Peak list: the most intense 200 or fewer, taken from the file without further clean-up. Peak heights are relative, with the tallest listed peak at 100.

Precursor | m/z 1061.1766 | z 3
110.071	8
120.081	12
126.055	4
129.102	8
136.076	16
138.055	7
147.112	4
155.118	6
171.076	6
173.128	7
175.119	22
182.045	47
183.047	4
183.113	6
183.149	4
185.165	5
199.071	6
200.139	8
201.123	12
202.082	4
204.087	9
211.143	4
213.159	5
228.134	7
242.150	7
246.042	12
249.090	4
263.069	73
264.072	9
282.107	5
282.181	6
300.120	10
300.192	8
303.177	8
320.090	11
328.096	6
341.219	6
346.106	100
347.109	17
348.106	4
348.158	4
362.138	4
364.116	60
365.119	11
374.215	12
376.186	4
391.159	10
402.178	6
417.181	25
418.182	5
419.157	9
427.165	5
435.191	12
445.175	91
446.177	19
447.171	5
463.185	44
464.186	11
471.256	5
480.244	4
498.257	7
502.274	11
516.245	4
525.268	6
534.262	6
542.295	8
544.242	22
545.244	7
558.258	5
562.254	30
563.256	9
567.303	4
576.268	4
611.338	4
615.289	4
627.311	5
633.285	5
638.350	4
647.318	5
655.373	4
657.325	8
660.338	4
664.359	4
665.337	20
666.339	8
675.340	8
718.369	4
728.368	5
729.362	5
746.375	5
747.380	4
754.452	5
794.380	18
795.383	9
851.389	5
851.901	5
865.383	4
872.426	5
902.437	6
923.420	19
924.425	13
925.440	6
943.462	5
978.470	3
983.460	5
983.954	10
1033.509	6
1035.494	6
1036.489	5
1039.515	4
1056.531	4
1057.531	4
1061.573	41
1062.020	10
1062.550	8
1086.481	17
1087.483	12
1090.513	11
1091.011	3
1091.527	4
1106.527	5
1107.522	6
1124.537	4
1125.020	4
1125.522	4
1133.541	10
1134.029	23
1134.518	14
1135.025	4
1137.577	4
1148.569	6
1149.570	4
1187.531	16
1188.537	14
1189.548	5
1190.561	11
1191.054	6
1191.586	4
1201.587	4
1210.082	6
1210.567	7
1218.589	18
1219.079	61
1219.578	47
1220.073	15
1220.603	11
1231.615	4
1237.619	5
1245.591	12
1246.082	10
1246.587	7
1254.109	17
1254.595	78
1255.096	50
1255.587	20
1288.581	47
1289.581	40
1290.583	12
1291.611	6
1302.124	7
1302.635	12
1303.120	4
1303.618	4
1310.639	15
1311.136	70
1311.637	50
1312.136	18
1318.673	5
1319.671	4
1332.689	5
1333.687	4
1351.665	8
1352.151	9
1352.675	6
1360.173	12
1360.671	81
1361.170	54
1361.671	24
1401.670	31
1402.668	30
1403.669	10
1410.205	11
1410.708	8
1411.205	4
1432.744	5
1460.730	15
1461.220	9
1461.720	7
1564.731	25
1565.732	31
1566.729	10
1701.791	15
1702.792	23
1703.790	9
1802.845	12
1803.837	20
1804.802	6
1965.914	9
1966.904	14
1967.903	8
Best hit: DM[Oxidation]TVVIAGLSNVYTHYITTYEEYQAQR [0.99]
Modifications: oxidation on M2
Chemical formula: C141H213N35O47S
Intensity explained: 53%
Bonds covered: 22 of 26
Source protein: Neutral ceramidase (Asah2, Q9JHE3)
Neutral mass: 3180.508 Da
Peak assignments: 110.071 immonium H | 136.076 immonium Y | 173.128 internal-TV-CO | 175.119 y1 | 183.113 internal-TV-H2O | 185.165 internal-VI-CO | 199.071 b2-CH4SO | 201.123 internal-TV | 202.082 internal-SN | 213.159 internal-VI | 242.150 internal-IAG | 249.090 internal-M[Oxidation]T | 263.069 b2 | 264.072 b2 M+1 | 282.181 internal-TVV-H2O | 300.120 b3-CH4SO | 300.192 internal-TVV | 303.177 y2 | 341.219 internal-VIAG | 346.106 b3-H2O | 347.109 b3-H2O M+1 | 348.158 internal-M[Oxidation]TV | 364.116 b3 | 365.119 b3 M+1 | 374.215 y3 | 402.178 internal-YTH | 435.191 a4 | 445.175 b4-H2O | 446.177 b4-H2O M+1 | 463.185 b4 | 464.186 b4 M+1 | 498.257 b5-CH4SO | 502.274 y4 | 534.262 a5 | 544.242 b5-H2O | 545.244 b5-H2O M+1 | 562.254 b5 | 563.256 b5 M+1 | 611.338 b6-CH4SO | 657.325 b6-H2O | 665.337 y5 | 666.339 y5 M+1 | 675.340 b6 | 728.368 b7-H2O | 746.375 b7 | 747.380 b7 M+1 | 794.380 y6 | 795.383 y6 M+1 | 851.389 y13++ | 923.420 y7 | 924.425 y7 M+1 | 983.460 y15++ | 983.954 y15++ M+1 | 1039.515 b19-H2O++ | 1086.481 y8 | 1087.483 y8 M+1 | 1125.020 y18-NH3++ | 1125.522 y18-NH3++ M+1 | 1133.541 y18++ | 1187.531 y9 | 1188.537 y9 M+1 | 1189.548 y9 M+2 | 1210.082 y20-NH3++ | 1218.589 y20++ | 1245.591 y21-NH3++ | 1246.082 y21-NH3++ M+1 | 1246.587 y21-NH3++ M+2 | 1254.109 y21++ | 1288.581 y10 | 1289.581 y10 M+1 | 1290.583 y10 M+2 | 1302.124 y22-NH3++ | 1302.635 y22-NH3++ M+1 | 1310.639 y22++ | 1351.665 y23-NH3++ | 1360.173 y23++ | 1401.670 y11 | 1402.668 y11 M+1 | 1403.669 y11 M+2 | 1564.731 y12 | 1565.732 y12 M+1 | 1566.729 y12 M+2 | 1701.791 y13 | 1702.792 y13 M+1 | 1703.790 y13 M+2 | 1802.845 y14 | 1803.837 y14 M+1 | 1965.914 y15 | 1966.904 y15 M+1 | 1967.903 y15 M+2

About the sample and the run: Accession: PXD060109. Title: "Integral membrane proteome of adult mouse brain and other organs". Sample source (organism): Mus musculus. Conditions of this sample: genotype: wild type; material: intestine; extract: integral membrane fraction (carbonate-extracted); time: adult. Digestion: trypsin.